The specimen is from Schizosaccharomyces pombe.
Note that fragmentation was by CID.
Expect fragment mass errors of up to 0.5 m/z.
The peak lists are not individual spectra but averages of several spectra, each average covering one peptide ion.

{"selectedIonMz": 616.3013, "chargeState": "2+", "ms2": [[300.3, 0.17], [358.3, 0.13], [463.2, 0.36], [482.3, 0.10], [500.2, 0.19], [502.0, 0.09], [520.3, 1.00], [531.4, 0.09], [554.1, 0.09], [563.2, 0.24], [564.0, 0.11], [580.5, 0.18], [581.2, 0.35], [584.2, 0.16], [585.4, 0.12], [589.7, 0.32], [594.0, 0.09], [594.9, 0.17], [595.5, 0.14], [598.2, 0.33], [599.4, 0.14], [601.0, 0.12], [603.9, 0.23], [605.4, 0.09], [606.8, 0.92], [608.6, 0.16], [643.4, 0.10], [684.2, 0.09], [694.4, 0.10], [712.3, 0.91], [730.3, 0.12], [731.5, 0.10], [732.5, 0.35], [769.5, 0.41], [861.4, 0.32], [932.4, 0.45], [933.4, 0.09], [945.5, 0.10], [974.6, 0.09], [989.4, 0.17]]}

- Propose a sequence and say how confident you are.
  * GAEIEIVGYGSH (99%)

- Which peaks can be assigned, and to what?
  y3 at 300.3, y4 at 463.2, b5-H2O at 482.3, b5 at 500.2, y5 at 520.3, precursor-H2O++ at 606.8, b7-H2O at 694.4, b7 at 712.3, y7 at 732.5, b8 at 769.5, y8 at 861.4, b9 at 932.4, b9 isotope at 933.4, y9 at 974.6, b10 at 989.4

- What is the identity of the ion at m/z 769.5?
  The peak at m/z 769.5 is b8: the first 8 residues (GAEIEIVG), charge 1+.

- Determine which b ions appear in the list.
  b5, b7, b8, b9 and b10.

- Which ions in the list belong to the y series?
  y3, y4, y5, y7, y8 and y9.

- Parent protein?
  Elongation factor Tu, mitochondrial (tuf1, Q9Y700), residues 282 to 293.